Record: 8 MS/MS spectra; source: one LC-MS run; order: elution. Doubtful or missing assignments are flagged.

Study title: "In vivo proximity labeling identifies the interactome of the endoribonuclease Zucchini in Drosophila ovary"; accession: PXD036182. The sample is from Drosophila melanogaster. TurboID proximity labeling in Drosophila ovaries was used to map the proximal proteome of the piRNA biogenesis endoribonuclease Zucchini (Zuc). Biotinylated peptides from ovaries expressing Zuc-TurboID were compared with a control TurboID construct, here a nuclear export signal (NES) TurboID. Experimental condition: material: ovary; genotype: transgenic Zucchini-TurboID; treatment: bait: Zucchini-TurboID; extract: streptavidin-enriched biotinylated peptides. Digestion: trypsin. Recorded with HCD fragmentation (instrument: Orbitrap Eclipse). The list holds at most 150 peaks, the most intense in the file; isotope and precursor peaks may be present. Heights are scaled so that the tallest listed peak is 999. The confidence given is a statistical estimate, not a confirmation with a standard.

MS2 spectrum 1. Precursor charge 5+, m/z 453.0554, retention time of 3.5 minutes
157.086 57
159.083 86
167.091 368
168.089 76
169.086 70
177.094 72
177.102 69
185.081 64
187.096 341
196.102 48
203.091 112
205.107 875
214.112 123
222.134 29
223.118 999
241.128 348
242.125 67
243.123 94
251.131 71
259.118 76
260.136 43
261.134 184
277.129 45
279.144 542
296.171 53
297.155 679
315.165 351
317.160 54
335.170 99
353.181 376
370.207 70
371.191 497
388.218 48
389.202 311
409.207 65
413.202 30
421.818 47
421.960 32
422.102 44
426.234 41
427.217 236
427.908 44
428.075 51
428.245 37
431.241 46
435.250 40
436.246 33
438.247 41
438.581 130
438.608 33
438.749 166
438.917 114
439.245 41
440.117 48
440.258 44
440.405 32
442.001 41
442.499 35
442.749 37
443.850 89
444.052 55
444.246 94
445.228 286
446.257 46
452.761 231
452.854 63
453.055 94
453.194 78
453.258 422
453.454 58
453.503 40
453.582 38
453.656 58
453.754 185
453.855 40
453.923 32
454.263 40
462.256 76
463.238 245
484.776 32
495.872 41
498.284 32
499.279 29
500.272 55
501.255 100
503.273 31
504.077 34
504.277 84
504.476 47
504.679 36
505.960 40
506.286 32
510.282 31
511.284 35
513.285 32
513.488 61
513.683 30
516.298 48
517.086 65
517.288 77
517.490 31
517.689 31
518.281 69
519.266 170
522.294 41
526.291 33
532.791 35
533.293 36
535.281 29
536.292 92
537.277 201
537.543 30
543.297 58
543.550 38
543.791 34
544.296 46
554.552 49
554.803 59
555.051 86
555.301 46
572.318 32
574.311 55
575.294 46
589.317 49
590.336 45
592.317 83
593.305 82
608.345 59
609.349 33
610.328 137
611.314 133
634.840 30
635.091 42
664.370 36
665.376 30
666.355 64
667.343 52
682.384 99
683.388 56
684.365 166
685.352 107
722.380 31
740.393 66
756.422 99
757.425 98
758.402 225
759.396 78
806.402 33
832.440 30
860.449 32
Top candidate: not identified

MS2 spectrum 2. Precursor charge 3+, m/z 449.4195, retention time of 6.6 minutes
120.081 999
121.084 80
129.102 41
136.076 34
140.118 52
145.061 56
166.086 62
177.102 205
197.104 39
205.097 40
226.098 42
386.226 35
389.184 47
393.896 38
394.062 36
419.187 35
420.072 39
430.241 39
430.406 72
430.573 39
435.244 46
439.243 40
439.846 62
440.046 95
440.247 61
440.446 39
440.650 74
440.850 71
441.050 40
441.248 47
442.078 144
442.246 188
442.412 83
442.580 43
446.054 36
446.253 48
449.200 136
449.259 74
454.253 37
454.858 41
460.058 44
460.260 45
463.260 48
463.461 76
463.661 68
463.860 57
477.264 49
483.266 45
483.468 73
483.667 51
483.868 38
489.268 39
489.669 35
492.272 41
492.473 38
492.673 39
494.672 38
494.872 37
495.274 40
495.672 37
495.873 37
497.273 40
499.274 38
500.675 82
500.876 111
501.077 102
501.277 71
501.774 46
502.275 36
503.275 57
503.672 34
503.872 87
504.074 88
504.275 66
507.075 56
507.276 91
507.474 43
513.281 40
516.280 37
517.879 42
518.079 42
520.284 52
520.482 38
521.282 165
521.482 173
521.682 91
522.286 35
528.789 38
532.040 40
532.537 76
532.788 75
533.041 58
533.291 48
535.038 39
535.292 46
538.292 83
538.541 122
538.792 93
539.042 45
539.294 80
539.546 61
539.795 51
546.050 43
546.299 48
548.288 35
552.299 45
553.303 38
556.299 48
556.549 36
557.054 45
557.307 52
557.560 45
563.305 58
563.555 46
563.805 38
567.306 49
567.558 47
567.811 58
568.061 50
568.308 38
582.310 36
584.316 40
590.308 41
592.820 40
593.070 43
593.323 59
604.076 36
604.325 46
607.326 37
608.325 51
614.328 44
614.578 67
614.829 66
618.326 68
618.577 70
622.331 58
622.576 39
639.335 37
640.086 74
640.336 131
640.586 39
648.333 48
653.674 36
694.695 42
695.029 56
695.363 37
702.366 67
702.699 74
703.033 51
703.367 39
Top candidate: not identified

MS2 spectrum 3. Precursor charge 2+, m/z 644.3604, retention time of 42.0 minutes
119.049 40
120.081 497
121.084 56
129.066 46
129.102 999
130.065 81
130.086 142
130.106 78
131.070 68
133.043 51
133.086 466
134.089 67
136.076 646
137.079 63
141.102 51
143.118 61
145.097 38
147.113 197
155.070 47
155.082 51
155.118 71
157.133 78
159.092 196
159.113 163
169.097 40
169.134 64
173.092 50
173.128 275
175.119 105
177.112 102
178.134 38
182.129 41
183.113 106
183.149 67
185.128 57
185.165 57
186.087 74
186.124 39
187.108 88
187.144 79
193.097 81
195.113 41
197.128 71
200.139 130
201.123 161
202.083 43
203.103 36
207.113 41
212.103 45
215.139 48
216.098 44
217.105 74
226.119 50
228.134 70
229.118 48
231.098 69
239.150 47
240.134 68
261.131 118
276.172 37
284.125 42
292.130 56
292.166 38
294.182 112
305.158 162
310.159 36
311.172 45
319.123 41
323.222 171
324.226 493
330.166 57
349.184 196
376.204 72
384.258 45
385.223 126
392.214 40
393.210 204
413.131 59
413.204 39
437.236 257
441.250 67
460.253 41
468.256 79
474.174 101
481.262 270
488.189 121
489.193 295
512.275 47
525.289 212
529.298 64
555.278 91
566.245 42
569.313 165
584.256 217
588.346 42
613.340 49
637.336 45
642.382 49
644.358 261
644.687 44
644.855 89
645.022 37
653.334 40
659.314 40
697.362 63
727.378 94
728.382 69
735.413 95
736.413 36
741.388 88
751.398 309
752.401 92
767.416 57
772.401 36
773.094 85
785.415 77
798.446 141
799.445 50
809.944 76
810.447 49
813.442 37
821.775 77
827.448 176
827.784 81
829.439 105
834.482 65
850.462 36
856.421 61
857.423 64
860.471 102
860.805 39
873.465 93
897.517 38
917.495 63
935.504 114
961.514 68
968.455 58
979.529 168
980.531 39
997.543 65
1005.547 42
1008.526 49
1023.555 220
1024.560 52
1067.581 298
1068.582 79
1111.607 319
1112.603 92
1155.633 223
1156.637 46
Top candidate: none found
Some peaks fit a peptide that may have been co-isolated: KATEVIYKNTLHC(+57.02)WATIAKQEGTGAFFK, 5+, precursor 643.34. Ions: y1 147.113, b2 200.139, y2 294.182, y3 441.250, b5 529.298, b6 642.382, y7 727.378, y8 856.421

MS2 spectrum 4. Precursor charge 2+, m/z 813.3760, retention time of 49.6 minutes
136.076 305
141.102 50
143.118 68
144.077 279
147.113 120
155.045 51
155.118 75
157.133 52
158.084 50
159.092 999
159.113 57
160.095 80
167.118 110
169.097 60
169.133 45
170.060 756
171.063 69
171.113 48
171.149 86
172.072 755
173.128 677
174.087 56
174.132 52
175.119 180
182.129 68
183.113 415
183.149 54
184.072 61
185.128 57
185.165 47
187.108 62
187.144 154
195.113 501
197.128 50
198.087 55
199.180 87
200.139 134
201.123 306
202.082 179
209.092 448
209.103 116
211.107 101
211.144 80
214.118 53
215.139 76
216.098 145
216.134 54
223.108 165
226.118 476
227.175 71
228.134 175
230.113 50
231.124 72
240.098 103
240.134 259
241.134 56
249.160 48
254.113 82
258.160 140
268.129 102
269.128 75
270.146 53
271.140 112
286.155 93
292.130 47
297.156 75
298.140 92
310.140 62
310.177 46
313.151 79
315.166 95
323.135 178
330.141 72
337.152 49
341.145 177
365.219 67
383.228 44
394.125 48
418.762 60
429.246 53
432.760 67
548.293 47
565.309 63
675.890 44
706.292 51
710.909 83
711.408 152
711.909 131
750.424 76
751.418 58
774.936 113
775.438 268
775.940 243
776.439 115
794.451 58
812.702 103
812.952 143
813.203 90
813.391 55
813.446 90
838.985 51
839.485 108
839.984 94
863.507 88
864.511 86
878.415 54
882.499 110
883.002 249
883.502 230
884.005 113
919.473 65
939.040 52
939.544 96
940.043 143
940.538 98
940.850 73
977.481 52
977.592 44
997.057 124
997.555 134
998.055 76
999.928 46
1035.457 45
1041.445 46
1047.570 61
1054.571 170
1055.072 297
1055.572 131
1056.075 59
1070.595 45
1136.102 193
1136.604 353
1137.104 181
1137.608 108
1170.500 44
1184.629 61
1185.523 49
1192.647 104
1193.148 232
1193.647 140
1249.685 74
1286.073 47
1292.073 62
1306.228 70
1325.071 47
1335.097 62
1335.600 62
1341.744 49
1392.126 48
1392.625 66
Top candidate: none found

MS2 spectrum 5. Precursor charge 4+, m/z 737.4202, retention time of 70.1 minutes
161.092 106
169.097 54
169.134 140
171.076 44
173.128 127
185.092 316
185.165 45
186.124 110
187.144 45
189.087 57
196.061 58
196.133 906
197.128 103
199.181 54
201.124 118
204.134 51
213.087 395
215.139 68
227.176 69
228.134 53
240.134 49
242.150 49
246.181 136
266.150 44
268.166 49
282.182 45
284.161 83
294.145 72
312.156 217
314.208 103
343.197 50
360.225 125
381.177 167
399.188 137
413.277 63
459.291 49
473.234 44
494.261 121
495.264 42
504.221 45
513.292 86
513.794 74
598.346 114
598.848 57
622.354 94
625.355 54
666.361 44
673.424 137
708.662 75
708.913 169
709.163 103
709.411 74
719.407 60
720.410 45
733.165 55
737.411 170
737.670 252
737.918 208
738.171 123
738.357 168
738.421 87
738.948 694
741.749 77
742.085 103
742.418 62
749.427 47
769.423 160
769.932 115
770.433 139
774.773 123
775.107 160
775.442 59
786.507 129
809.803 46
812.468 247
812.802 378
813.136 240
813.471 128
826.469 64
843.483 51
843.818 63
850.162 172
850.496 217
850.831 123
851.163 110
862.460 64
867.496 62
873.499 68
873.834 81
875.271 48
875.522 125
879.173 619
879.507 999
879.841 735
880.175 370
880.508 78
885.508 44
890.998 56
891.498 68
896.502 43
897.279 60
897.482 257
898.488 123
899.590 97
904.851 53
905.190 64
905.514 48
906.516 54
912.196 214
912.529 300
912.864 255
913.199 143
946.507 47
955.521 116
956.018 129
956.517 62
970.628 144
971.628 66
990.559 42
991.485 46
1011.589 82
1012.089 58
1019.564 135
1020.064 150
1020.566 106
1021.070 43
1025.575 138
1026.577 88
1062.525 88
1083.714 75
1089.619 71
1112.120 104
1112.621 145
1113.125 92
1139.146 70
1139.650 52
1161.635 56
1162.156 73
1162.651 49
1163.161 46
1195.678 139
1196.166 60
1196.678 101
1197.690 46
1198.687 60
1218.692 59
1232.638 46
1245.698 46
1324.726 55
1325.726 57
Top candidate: unknown

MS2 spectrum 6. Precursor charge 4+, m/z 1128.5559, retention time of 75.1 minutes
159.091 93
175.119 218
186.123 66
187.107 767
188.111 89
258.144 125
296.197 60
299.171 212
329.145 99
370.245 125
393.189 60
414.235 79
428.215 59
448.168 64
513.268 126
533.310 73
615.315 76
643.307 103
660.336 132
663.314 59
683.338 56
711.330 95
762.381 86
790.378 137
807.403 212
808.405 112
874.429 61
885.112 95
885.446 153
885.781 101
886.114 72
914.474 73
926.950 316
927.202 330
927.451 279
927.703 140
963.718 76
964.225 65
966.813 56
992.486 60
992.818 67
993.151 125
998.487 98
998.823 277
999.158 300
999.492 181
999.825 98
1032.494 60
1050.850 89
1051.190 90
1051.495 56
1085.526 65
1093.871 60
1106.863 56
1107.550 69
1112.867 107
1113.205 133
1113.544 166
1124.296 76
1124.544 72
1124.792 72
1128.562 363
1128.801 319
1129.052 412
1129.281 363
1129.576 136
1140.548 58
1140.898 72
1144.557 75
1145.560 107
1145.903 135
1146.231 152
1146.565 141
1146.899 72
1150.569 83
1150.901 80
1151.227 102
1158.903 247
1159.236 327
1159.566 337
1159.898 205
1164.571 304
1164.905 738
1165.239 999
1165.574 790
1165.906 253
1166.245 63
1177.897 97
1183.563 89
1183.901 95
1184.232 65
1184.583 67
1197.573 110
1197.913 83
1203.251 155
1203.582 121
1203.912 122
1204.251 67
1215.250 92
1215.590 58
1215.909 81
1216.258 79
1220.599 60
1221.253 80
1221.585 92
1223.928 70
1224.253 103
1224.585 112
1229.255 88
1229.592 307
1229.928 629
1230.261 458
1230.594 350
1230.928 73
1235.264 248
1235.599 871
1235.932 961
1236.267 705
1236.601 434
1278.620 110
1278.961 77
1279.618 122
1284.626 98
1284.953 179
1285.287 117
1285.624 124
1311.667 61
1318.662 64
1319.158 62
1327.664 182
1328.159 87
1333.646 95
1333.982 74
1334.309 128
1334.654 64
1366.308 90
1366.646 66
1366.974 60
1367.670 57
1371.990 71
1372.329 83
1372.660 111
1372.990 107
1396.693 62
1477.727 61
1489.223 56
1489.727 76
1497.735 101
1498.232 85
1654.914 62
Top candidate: unknown

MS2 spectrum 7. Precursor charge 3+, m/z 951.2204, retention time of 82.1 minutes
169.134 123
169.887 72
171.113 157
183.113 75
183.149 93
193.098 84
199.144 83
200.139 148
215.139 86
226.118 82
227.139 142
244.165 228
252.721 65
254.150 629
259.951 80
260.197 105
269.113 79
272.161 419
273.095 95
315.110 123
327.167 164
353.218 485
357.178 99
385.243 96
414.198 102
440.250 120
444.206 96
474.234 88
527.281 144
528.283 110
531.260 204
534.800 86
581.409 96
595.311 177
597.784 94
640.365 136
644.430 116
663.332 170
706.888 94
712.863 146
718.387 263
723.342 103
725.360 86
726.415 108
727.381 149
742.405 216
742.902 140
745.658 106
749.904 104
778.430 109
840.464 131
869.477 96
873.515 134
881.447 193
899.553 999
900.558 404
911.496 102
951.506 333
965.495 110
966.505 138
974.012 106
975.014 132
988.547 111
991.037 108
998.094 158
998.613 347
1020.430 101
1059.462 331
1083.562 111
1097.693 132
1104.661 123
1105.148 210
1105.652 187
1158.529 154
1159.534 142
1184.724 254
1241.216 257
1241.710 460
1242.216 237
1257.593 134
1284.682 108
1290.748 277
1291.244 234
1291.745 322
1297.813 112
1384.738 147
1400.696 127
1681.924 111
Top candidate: unknown

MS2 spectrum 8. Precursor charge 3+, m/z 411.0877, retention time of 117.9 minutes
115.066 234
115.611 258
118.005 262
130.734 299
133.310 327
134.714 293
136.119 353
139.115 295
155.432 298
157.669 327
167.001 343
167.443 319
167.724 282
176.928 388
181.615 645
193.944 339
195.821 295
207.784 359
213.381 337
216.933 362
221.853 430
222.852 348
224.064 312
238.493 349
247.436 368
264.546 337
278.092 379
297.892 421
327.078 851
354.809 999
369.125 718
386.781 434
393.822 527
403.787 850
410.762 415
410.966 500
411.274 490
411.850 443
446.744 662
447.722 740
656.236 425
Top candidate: no confident match